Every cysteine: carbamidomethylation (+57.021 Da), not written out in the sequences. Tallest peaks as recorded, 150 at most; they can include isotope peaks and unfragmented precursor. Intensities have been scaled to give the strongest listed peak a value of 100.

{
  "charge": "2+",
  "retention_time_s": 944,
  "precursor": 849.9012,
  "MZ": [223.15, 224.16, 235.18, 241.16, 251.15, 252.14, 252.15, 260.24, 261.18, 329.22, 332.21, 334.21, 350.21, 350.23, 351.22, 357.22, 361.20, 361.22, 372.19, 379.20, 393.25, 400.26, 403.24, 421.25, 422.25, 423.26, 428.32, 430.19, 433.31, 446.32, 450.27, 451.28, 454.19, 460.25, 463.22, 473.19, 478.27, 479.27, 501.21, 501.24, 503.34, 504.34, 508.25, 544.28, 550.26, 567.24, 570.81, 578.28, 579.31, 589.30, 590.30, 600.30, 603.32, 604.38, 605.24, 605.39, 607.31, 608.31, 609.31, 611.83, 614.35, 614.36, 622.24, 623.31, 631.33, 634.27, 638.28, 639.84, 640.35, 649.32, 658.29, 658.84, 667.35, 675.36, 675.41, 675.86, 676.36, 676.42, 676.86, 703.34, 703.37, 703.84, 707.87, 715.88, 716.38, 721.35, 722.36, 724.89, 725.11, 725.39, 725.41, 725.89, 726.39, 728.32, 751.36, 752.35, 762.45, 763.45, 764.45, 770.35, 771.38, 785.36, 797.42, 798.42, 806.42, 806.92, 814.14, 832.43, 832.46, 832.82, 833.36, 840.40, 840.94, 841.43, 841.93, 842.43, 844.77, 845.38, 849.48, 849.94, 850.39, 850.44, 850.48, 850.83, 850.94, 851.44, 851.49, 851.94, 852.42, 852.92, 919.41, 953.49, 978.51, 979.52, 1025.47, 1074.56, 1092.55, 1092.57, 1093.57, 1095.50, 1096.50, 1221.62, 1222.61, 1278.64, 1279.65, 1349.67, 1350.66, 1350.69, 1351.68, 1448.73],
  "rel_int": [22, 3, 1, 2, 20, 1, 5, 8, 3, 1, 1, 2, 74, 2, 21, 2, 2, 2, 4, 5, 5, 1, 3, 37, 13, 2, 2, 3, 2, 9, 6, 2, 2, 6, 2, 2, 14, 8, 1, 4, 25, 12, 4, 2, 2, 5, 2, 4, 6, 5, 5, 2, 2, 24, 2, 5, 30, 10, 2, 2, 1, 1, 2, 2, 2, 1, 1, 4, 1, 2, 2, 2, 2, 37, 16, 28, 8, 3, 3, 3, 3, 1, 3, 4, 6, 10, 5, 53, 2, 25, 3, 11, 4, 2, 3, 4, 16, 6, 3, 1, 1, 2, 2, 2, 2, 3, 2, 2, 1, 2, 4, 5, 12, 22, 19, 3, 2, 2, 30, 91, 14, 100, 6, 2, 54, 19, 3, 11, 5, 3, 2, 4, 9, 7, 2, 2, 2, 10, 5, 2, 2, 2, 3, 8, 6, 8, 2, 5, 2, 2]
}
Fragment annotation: 260.24 -> y(2); 446.32 -> y(3); 503.34 -> y(4); 604.38 -> y(5); 675.41 -> y(6); 762.45 -> y(7); 978.51 -> y(9); 1092.57 -> y(10); 1221.62 -> y(11); 1278.64 -> y(12); 1349.67 -> y(13); 1448.73 -> y(14); 724.89 -> y(14)++; 251.15 -> b(2); 350.21 -> b(3); 421.25 -> b(4); 478.27 -> b(5); 607.31 -> b(6); 721.35 -> b(7); 1095.50 -> b(11); 428.32 -> y(3)-H2O; 1074.56 -> y(10)-H2O; 332.21 -> b(3)-H2O; 403.24 -> b(4)-H2O; 460.25 -> b(5)-H2O; 589.30 -> b(6)-H2O; 703.37 -> b(7)-H2O; 833.36 -> b(8)-NH3; 919.41 -> b(9)-H2O; 223.15 -> a(2); 393.25 -> a(4); 450.27 -> a(5); 579.31 -> a(6); 840.94 -> precursor-H2O++; 422.25 -> b(4) isotope; 605.24 -> y(5) isotope; 608.31 -> b(6) isotope; 722.36 -> b(7) isotope; 763.45 -> y(7) isotope; 1093.57 -> y(10) isotope; 1096.50 -> b(11) isotope; 1279.65 -> y(12) isotope; 1350.66 -> y(13) isotope
Possible sequences:
#1 SYVAGENESSATGWLK, probability 0.99
Modified residues: none | Elemental formula: C74H111N19O27 | Mass error: -1.1 ppm | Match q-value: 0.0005 | Source protein: Alpha-1,3/1,6-mannosyltransferase ALG2 (ALG2, P43636) | Position in protein: 365-380

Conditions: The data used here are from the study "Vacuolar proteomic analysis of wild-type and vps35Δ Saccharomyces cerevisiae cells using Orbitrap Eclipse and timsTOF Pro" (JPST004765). The sample under study is from Saccharomyces cerevisiae. The sample: strain: BY4741; material: isolated vacuoles; genotype: vps35 deletion; time: stationary phase. Peptides were produced with trypsin as the protease. Low-resolution MS/MS; allow 0.5 m/z on fragment masses.